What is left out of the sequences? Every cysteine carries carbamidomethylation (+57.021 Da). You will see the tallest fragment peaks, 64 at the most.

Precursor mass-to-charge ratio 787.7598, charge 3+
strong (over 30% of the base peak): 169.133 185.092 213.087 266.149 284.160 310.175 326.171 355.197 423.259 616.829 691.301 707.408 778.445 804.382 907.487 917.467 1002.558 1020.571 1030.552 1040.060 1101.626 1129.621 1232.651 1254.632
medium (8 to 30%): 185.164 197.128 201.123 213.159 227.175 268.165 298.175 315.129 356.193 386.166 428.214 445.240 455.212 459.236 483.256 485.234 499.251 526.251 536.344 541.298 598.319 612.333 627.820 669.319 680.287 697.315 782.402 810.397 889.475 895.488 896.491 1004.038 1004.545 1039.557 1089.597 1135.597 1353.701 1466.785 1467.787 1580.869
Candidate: SPVAGAADILLVPDIEAGNILYK with a sodium ion in place of a proton (+21.982 Da) (unlocalised)
Certainty: 90%
Source protein: Phosphate butyryltransferase (ptb2, B5YA15) | Organism: Coprothermobacter proteolyticus | Observed mass: 2360.258 Da
What each peak is: 310.175 y2, 423.259 y3, 536.344 y4, 707.408 y6, 778.445 y7, 907.487 y8, 1020.571 y9, 1135.597 y10, 1232.651 y11, 616.829 y11^2, 1004.038 y19^2, 1039.557 y20^2, 185.092 b2, 284.160 b3, 355.197 b4, 483.256 b6, 691.301 b8, 804.382 b9, 917.467 b10, 1030.552 b11, 1129.621 b12, 889.475 y8-H2O, 445.240 y8-H2O^2, 1002.558 y9-H2O, 895.488 y16-H2O^2, 266.149 b3-H2O, 1101.626 a12, 169.133 int. PV-CO, 185.164 int. LV-CO, 197.128 int. PV, 213.087 int. PD, 213.159 int. LV, 227.175 int. IL, 268.165 int. PVA, 326.171 int. PDI, 356.193 int. AGNI, 455.212 int. PDIE, 526.251 int. PDIEA, 1004.545 y19^2 isotope, 1040.060 y20^2 isotope

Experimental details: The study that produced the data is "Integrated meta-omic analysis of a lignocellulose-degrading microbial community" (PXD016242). Experimental condition: organism: SEM1b microbial consortium (Ruminiclostridium thermocellum, Coprothermobacter proteolyticus, Methanothermobacter thermautotrophicus and others); material: cells from culture; medium: spruce cellulose medium; time: 13 h. Digested with trypsin. Acquired on Q Exactive with HCD.